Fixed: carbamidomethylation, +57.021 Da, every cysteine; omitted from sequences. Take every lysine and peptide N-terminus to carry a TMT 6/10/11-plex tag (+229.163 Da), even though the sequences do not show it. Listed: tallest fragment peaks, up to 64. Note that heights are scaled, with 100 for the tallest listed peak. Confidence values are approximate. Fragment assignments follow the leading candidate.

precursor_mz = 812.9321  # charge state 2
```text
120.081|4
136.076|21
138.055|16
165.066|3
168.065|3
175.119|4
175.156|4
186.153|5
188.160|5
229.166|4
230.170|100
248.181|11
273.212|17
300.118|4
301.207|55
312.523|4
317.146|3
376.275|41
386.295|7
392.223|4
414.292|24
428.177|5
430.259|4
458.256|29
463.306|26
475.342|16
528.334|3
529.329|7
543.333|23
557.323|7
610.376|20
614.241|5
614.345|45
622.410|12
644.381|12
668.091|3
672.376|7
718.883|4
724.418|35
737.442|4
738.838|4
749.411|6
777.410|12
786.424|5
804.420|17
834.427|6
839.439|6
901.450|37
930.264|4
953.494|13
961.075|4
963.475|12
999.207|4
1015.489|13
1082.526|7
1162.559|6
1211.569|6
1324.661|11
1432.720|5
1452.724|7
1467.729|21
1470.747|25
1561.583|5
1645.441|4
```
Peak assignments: y1 +K 376.275, y2 +S 463.306, y3 +F 610.376, y4 +N 724.418, y5 +N[+0.9840] 839.439, y6 +N 953.494, y7 +E 1082.526, y8 +E 1211.569, y9 +I 1324.661, b1 +A 301.207, b2 +I 414.292, b3 +E 543.333, b4 +E 672.376, b5 +N 786.424, b6 +N[+0.9840] 901.450, b7 +N 1015.489, b8 +F 1162.559, a1 273.212, a2 386.295, a4 644.381, precursor-NH3++ 804.420, immonium F 120.081, tag ion 230.170
Leading candidate: AIEENN[+0.9840]NFSK [0.50] / ALEENN[+0.9840]NFSK [0.50]
Measured neutral mass: 1623.850 Da

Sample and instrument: The biological material was derived from Homo sapiens. Experimental condition: material: lung tissue; clinical group: never-smoker lung adenocarcinoma without EGFR or ALK alteration; extract: tryptic peptides, high-pH reversed-phase fraction, global proteome; fraction: 23. Digested with trypsin. Recorded with HCD fragmentation (instrument: Q Exactive).